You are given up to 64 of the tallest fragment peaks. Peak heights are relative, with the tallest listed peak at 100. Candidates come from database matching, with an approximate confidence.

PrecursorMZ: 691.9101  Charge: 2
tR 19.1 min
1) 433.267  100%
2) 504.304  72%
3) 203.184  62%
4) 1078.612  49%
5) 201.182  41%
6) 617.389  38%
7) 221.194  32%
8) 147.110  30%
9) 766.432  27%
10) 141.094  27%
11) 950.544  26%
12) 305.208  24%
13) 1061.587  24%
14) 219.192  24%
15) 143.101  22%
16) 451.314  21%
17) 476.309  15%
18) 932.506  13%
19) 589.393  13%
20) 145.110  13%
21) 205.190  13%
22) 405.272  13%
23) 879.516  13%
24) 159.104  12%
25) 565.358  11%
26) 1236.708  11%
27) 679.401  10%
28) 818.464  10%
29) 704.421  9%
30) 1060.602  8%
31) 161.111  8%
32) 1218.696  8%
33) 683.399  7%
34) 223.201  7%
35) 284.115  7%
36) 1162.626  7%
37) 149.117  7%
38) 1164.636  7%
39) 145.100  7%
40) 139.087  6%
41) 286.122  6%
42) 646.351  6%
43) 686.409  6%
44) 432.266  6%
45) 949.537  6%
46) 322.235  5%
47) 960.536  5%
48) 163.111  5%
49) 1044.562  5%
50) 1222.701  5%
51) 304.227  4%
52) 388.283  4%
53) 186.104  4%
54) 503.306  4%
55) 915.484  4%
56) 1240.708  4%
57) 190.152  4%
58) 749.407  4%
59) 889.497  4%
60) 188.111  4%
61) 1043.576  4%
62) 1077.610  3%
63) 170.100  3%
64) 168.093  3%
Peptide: (itraq8)-QAISNNK(itraq8)
ID confidence: 0.99
Other contenders: nothing close
Modifications: an iTRAQ 8-plex tag on the N-terminus and an iTRAQ 8-plex tag on K7
Chemical formula: C45[13C]14H103N17[15N]2O18
Calculated monoisotopic mass: 1381.8139 Da
Precursor error: -6.0 ppm
Backbone bonds with an ion: 6 of 6
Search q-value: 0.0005
Observed mass: 1381.806 Da
Specificity: one end was not made by the enzyme
Stretches of unproven order: none
Matched peaks: y1 (451.31), y2 (565.36), y3 (679.40), y4 (766.43), y5 (879.52), y6 (950.54), b1 (433.27), b2 (504.30), b3 (617.39), b4 (704.42), b5 (818.46), b6 (932.51), y4-NH3 (749.41), b4-H2O (686.41), b6-NH3 (915.48), a1 (405.27), a2 (476.31), a3 (589.39), precursor-NH3++ (683.40)

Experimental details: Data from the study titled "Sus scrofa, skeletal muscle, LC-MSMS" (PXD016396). Derived from Sus scrofa domesticus. Recorded for this sample: run type: fraction series; strain: Duroc x Landrace x Large White crossbred; material: longissimus dorsi skeletal muscle; multiplexed diets: control (1.31% lysine), lysine deficiency (0.83% lysine), lysine rescue, pooled reference; fraction: 12. enzyme=trypsin. Precursors were fragmented using HCD; instrument: Orbitrap Fusion.